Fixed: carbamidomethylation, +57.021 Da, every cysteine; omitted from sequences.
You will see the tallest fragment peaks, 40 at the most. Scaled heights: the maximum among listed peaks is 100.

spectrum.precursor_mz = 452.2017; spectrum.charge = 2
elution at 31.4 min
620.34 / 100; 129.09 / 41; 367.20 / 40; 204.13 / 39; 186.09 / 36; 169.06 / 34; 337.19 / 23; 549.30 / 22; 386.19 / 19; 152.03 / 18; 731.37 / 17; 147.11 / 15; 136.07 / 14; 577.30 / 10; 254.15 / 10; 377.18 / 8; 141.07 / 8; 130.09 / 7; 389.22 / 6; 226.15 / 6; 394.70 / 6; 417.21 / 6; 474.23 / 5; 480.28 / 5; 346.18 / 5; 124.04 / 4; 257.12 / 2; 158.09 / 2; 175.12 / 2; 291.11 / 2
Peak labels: 130.09 = y1-17, 147.11 = y1, 158.09 = a2, 169.06 = b2-17, 186.09 = b2, 204.13 = y2, 257.12 = b3, 367.20 = y3, 480.28 = y4, 549.30 = y5-98, 620.34 = y6-98
Best candidate: GQAS[Phospho]LYGK
Probability: 99%
Modifications: phosphorylation on S4
Calculated monoisotopic mass: 902.3899 Da
Mass error: -1.2 ppm
Cleavages seen: 6 of 7
Protein: SWI/SNF complex subunit SMARCC1 (SMARCC1, Q92922)
Location: 347-354
Organism: Homo sapiens

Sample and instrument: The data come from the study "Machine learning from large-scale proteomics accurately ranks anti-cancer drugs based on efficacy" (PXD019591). Origin (species): Homo sapiens. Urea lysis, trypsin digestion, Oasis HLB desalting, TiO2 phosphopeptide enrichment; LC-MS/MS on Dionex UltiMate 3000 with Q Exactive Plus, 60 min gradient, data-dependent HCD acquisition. The enzyme used for digestion was trypsin. Mass spectrometer: Q Exactive Plus.